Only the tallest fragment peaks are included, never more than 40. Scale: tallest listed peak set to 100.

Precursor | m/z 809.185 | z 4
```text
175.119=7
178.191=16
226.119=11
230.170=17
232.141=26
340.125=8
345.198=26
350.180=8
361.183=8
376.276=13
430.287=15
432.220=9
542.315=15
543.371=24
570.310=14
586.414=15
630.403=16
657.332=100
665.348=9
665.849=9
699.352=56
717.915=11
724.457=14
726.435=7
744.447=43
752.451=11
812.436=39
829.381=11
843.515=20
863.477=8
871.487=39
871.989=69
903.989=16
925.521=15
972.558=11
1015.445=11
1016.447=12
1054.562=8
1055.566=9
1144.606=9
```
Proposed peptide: (tmt)-SLLSNVEGDNAVPM(ox)QHNNRPTQPLK(tmt), 90%
Chemical formula: C132[13C]8H231N39[15N]2O44S; Calculated mass: 3232.7028 Da; Matched intensity: 26%; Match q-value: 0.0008; Order not fixed by the main ion series: S1-L2, G8-D9, N10-P13, M14-Q22, P23-L24
Fragment annotation:
  230.170 whole tag
  376.276 y(1)
  430.287 b(2)
  543.371 b(3)
  570.310 y(12)+++
  586.414 y(3)
  630.403 b(4)
  726.435 b(5)-H2O
  744.447 b(5)
  843.515 b(6)
  972.558 b(7)
  1144.606 b(9)
Further peaks fit a co-eluting peptide: (tmt)-DPQELLEGGNQGEGDPQAEGR (3+, m/z 809.05): y(1) 175.119, y(2) 232.141, y(3) 361.183, y(4) 432.220, y(6) 657.332, b(4) 699.352, b(5) 812.436, y(8) 829.381, b(6) 925.521, y(10) 1015.445, b(7) 1054.562

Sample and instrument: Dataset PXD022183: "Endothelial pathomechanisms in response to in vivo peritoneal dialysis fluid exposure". Sample from Homo sapiens. Peptides were produced with trypsin as the protease. Peptides were fragmented with HCD and the spectra were recorded on Q Exactive.